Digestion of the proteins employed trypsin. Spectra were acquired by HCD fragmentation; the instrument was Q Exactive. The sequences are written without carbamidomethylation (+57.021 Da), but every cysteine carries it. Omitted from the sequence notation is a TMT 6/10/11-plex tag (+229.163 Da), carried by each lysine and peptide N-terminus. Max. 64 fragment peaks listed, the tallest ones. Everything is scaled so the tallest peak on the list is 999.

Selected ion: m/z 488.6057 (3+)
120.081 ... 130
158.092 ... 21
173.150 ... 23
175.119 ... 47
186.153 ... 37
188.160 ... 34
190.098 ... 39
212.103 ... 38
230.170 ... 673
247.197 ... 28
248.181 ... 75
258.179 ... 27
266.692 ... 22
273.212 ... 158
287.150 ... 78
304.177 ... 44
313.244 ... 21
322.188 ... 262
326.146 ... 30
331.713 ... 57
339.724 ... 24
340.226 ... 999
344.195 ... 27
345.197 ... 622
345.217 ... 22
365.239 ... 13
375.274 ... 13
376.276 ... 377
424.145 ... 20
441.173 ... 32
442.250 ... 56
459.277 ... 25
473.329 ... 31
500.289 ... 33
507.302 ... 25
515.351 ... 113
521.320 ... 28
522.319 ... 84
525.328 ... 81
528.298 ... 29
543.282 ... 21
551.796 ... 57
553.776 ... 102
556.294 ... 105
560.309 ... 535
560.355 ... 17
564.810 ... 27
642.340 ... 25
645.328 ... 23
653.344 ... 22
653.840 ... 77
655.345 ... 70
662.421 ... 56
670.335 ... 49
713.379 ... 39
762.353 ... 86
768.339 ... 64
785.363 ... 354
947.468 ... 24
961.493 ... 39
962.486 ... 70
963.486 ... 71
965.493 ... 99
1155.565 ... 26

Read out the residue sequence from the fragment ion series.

Charge 3+ and m/z 488.6057 put the neutral mass of the precursor at 1462.795 Da.

The b series goes from the N-terminus, and its starting value is a proton (1.007):
b1 345.197: +344.190 = D with the terminal +229.16
b2 442.250: +97.053 = P
b3 556.294: +114.044 = N
b4 670.335: +114.041 = N
b5 785.363: +115.028 = D
What remains between the final b ion and the whole peptide (MH+, less water)? 660.43 = a gap, left open

What the steps support is DPNND[gap 660.43]; they leave the rest open.

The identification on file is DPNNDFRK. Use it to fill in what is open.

660.43 = FRK[+229.1629] (calculated 660.427)
Whole peptide: calculated 1462.793 Da, measured 1462.795.

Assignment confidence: firm, 99%
Fragment matches: immonium F (120.081) | int. PN (212.103) | intact tag (230.170) | y2-NH3^2 (258.179) | y2^2 (266.692) | int. FR (304.177) | int. PNN (326.146) | y3-NH3^2 (331.713) | y3^2 (340.226) | b1 (345.197) | y1 (376.276) | int. PNND (441.173) | b2 (442.250) | y2-NH3 (515.351) | a3 (528.298) | y7-NH3^2 (551.796) | b3 (556.294) | y7^2 (560.309) | a4 (642.340) | y3-NH3 (662.421) | b4 (670.335) | b5-NH3 (768.339) | b5 (785.363)